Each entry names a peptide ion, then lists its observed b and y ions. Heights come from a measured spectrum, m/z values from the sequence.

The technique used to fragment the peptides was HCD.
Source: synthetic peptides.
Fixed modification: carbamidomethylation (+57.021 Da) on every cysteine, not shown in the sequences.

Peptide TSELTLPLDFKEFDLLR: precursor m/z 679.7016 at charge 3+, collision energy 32
(175.119 5) (y(1)); (189.087 18) (b(2)); (288.203 2) (y(2)); (318.130 14) (b(3)); (401.287 12) (y(3))
(431.214 4) (b(4)); (460.764 3) (y(7) 2+); (516.314 3) (y(4)); (532.261 2) (b(5)); (534.298 6) (y(8) 2+)
(591.811 7) (y(9) 2+); (648.353 6) (y(10) 2+); (663.382 9) (y(5)); (696.880 100) (y(11) 2+); (753.422 20) (y(12) 2+)
(792.425 17) (y(6)); (803.946 17) (y(13) 2+); (860.488 12) (y(14) 2+); (920.520 11) (y(7)); (925.009 6) (y(15) 2+)
(968.525 1) (y(16) 2+); (1067.588 13) (y(8)); (1182.615 12) (y(9)); (1295.699 6) (y(10)); (1392.752 24) (y(11))
(1505.836 1) (y(12))

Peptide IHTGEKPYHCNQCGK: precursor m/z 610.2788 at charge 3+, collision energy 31
(147.113 3) (y(1)); (204.134 7) (y(2)); (251.150 58) (b(2)); (352.198 6) (b(3)); (364.165 8) (y(3))
(452.182 6) (y(7) 2+); (646.287 6) (y(10) 2+); (739.319 28) (y(12) 2+); (766.297 13) (y(6)); (789.843 100) (y(13) 2+)
(1163.472 14) (y(9)); (1715.738 5) (y(14))

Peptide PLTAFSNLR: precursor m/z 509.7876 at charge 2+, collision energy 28
(175.119 3) (y(1)); (211.144 41) (b(2)); (288.203 1) (y(2)); (312.192 13) (b(3)); (383.229 6) (b(4))
(402.246 2) (y(3)); (404.719 1) (y(7) 2+); (461.261 2) (y(8) 2+); (489.278 12) (y(4)); (530.297 3) (b(5))
(636.346 25) (y(5)); (707.383 27) (y(6)); (731.372 1) (b(7)); (808.431 100) (y(7)); (921.515 21) (y(8))